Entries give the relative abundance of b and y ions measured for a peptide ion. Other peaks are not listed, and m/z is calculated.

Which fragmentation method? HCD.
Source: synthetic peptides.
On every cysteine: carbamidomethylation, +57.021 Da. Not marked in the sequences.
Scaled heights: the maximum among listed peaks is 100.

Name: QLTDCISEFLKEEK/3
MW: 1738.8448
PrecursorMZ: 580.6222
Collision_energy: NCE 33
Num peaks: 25
147.1128 29 y1
242.1499 14 b2
267.1501 9 y4++
276.1554 30 y2
323.6921 4 y5++
397.2263 22 y6++
405.1980 20 y3
458.2245 10 b4
461.7477 7 y7++
505.2637 48 y8++
533.2930 40 y4
561.8057 32 y9++
618.2552 5 b5
641.8210 57 y10++
646.3770 38 y5
699.3345 56 y11++
731.3392 2 b6
749.8583 57 y12++
793.4454 45 y6
806.4004 8 y13++
922.4880 26 y7
1009.5201 100 y8
1122.6041 19 y9
1282.6348 5 y10
1397.6617 2 y11

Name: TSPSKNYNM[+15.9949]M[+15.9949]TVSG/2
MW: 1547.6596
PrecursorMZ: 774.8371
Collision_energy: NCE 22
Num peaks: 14
163.0713 2 y2
189.0870 8 b2
262.1397 3 y3
593.7470 3 b10++
644.2708 10 b11++
657.2582 3 y6
680.7972 100 y12++
693.8051 36 b12++
737.3210 18 b13++
771.3011 5 y7
778.3730 3 b7
892.4159 3 b8
1176.5023 3 y10
1360.5872 7 y12

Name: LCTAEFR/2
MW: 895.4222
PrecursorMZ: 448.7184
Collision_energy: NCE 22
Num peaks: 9
175.1190 1 y1
274.1220 31 b2
322.1874 8 y2
375.1697 3 b3
392.1763 18 y6++
451.2299 6 y3
522.2671 17 y4
623.3148 100 y5
783.3454 23 y6

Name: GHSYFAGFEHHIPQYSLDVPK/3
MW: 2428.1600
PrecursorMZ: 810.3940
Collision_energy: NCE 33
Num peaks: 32
147.1128 14 y1
195.0876 96 b2
244.1656 100 y2
282.1197 32 b3
343.2340 13 y3
445.1830 6 b4
458.2609 4 y4
523.7795 4 y9++
567.2436 4 b10++
592.2514 8 b5
635.7731 20 b11++
648.8510 4 y11++
658.3770 2 y6
663.2885 8 b6
692.3151 5 b12++
717.3804 2 y12++
804.8707 4 b14++
821.4404 5 y7
867.3784 4 b8
883.9467 2 y15++
919.4652 4 y16++
992.9995 2 y17++
996.4210 11 b9
1043.9740 9 b18++
1046.5516 62 y9
1074.5311 8 y18++
1118.0471 8 y19++
1133.4799 16 b10
1159.6357 7 y10
1270.5388 6 b11
1296.6947 4 y11
1383.6229 10 b12

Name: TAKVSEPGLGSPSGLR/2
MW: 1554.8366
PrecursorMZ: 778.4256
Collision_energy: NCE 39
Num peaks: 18
173.0921 6 b2
175.1190 13 y1
288.2030 2 y2
301.1870 7 b3
345.2245 2 y3
400.2554 21 b4
487.2875 4 b5
529.3093 8 y5
616.3301 8 b6
673.3628 11 y7
692.3832 2 y14++
786.4468 4 y8
843.4683 8 y9
940.5098 100 b10
1069.5636 8 y11
1156.5957 49 y12
1255.6641 18 y13
1383.7590 2 y14

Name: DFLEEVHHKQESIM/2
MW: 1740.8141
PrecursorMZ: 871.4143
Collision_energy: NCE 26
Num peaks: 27
150.0583 2 y1
263.1026 13 b2
263.1424 3 y2
376.1867 8 b3
479.2170 1 y4
505.2293 7 b4
554.7820 1 y9++
568.2802 2 b9++
607.2756 3 y5
619.3033 3 y10++
632.3094 8 b10++
634.2719 8 b5
683.8246 5 y11++
696.8307 24 b11++
733.3403 5 b6
735.3705 9 y6
740.3468 40 b12++
796.8888 100 b13++
813.9009 10 y13++
870.3992 10 b7
872.4294 13 y7
1007.4581 6 b8
1009.4884 11 y8
1108.5568 3 y9
1135.5531 5 b9
1237.5994 2 y10
1366.6420 2 y11

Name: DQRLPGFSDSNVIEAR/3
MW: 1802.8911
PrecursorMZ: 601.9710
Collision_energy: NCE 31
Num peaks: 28
175.1190 10 y1
244.0928 4 b2
246.1561 36 y2
334.1797 5 b6++
375.1987 36 y3
400.1939 17 b3
407.7140 8 b7++
451.2299 7 b8++
488.2827 100 y4
508.7434 4 b9++
513.2780 37 b4
552.2595 3 b10++
587.3511 37 y5
609.2809 4 b11++
646.3175 4 y12++
658.8151 7 b12++
667.3522 31 b6
701.3940 29 y6
780.9101 5 y14++
788.4261 27 y7
814.4206 31 b7
901.4526 11 b8
903.4531 21 y8
990.4850 20 y9
1016.4796 16 b9
1103.5116 6 b10
1194.5750 3 y11
1217.5546 12 b11

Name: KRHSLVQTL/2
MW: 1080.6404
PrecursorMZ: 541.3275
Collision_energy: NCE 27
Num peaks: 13
132.1019 17 y1
233.1496 45 y2
285.2033 11 b2
361.2082 19 y3
425.2563 100 b7++
460.2766 3 y4
475.7802 100 b8++
622.3784 28 b5
721.4468 81 b6
797.4516 8 y7
849.5054 55 b7
950.5530 4 b8
953.5527 6 y8

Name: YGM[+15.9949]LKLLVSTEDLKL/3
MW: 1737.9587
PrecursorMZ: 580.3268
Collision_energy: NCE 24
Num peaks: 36
132.1019 14 y1
221.0921 8 b2
260.1969 14 y2
359.7027 14 y6++
361.6989 4 b6++
368.1275 10 b3
373.2809 24 y3
403.2187 23 y7++
418.2409 24 b7++
452.7529 10 y8++
467.7751 27 b8++
481.2115 10 b4
488.3079 15 y4
509.2950 4 y9++
511.2912 10 b9++
561.8150 3 b10++
609.3065 8 b5
617.3505 34 y5
626.3363 4 b11++
629.8845 5 y11++
683.8498 18 b12++
686.4265 10 y12++
718.3981 34 y6
722.3906 22 b6
740.3918 5 b13++
759.9442 16 y13++
788.4550 30 y14++
804.4393 5 b14++
805.4302 100 y7
835.4746 54 b7
904.4986 24 y8
934.5430 30 b8
1017.5826 1 y9
1021.5751 5 b9
1366.6923 1 b12
1479.7764 1 b13

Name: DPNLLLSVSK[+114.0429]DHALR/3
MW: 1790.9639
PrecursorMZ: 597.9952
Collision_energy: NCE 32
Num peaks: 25
175.1190 12 y1
213.0870 17 b2
248.6532 2 y4++
288.2030 9 y2
327.1299 42 b3
359.2401 14 y3
427.2356 4 y6++
440.2140 31 b4
470.7516 38 y7++
496.2990 27 y4
520.2858 31 y8++
553.2980 16 b5
563.8018 78 y9++
611.3260 32 y5
620.3439 100 y10++
666.3821 3 b6
676.8859 69 y11++
733.4279 22 y12++
790.4493 16 y13++
853.4639 12 y6
940.4959 52 y7
1039.5643 15 y8
1126.5963 35 y9
1239.6804 8 y10
1352.7645 2 y11